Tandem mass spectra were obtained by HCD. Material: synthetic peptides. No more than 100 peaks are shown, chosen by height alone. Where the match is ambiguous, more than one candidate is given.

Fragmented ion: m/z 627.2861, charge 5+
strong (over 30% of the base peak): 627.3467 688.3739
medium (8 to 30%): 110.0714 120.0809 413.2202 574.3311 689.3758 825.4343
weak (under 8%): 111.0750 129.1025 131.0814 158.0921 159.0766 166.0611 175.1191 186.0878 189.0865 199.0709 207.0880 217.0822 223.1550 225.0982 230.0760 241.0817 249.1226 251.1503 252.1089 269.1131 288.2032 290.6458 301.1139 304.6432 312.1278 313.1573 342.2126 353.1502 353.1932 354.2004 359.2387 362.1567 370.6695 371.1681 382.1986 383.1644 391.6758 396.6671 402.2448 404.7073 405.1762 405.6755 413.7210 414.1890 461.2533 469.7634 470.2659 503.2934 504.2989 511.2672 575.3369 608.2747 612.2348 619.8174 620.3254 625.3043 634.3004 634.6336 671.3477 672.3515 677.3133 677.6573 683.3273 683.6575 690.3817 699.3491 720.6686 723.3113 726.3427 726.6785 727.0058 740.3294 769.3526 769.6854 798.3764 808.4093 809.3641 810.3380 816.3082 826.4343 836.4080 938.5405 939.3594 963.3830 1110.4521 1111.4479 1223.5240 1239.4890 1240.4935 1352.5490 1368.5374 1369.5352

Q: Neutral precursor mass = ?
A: In daltons, 3131.394, from (m/z − 1.00728) × 5.

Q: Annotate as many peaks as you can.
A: 688.37: y6, 110.07: imm H, 413.22: y7 2+, 574.33: y5, 689.38: y6 isotope, 825.43: y7, 120.08: imm F, 175.12: y1, 413.72: y7 2+ isotope, 225.10: internal SH, 469.76: y8 2+, 251.15: internal LH, 503.29: y4, 370.67: b7 2+, 826.43: y7 isotope, 304.64: b6-NH3 2+, 671.35: y6-NH3, 575.34: y5 isotope, 362.16: b7-NH3 2+, 470.27: y8 2+ isotope, 690.38: y6 2nd isotope, 252.11: internal HN, 726.34: y19 3+, 683.66: y18 3+ isotope, 810.34: b8-NH3, 404.71: y7-NH3 2+, 383.16: internal SHSA, 683.33: y18 3+, 353.19: b3, 740.33: b7, 619.82: y12 2+, 158.09: y1-NH3, 405.18: b8-H2O 2+, 726.68: y19 3+ isotope, 625.30: b6, 634.30: y17 3+, 371.17: b7 2+ isotope, 405.68: b8-H2O 2+ isotope, 223.16: internal LH-CO, 207.09: internal SH-H2O, 634.63: y17 3+ isotope, 809.36: b8-H2O, 230.08: internal ND, 217.08: internal SE, 608.27: b6-NH3, 301.11: internal AND, 313.16: b6 2+, 723.31: b7-NH3, 769.69: y20 3+ isotope, 808.41: y7-NH3, 186.09: internal AN, 288.20: y2, 769.35: y20 3+, 414.19: b8 2+, 312.13: internal SHS, 402.24: y3, 504.30: y4 isotope, 199.07: internal SE-H2O, 189.09: internal SE-CO, 159.08: internal SA, 511.27: b5, 461.25: y8-NH3 2+, 111.08: imm H isotope, 672.35: y6-NH3 isotope, 131.08: internal SA-CO

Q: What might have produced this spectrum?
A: KSHSANDSEEFFREDDGGADLHNATNLR, confident

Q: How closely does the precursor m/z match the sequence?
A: Error +0.4 ppm vs. calculated m/z 627.2859.

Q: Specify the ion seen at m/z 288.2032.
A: At m/z 288.2032: y2, corresponding to the last 2 residues (LR), charge 1+.

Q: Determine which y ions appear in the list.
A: y1, y2, y3, y4, y5, y6, y7, y8, y12, y17, y18, y19 and y20.